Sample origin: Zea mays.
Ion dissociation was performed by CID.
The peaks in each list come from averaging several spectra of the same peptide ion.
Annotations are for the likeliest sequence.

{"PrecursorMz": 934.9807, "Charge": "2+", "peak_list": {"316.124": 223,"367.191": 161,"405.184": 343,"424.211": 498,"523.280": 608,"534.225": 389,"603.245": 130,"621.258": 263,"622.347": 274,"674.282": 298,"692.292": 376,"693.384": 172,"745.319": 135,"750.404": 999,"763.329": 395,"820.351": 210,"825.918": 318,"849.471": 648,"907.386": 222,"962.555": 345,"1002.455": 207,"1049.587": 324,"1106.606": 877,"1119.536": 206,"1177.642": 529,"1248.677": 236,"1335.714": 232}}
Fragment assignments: 367.191 y3, 424.211 y4, 523.280 y5, 622.347 y6, 693.384 y7, 750.404 y8, 849.471 y9, 962.555 y10, 1049.587 y11, 1106.606 y12, 1177.642 y13, 1248.677 y14, 1335.714 y15, 825.918 y17(2+), 405.184 b3, 534.225 b4, 621.258 b5, 692.292 b6, 763.329 b7, 820.351 b8, 907.386 b9, 1119.536 b11, 603.245 b5-H2O, 674.282 b6-H2O, 745.319 b7-H2O, 1002.455 b10-H2O, 316.124 int WE
Top candidate: FAWESAAGSLVGAVVGYGK
How sure: 0.99
PTMs: none
Elemental formula: C87H129N21O25
Calculated monoisotopic mass: 1867.9468 Da
Intensity explained: 100%
Backbone bonds with an ion: 15 of 18
Order not fixed by the main ion series: F1-A2, Y17-K19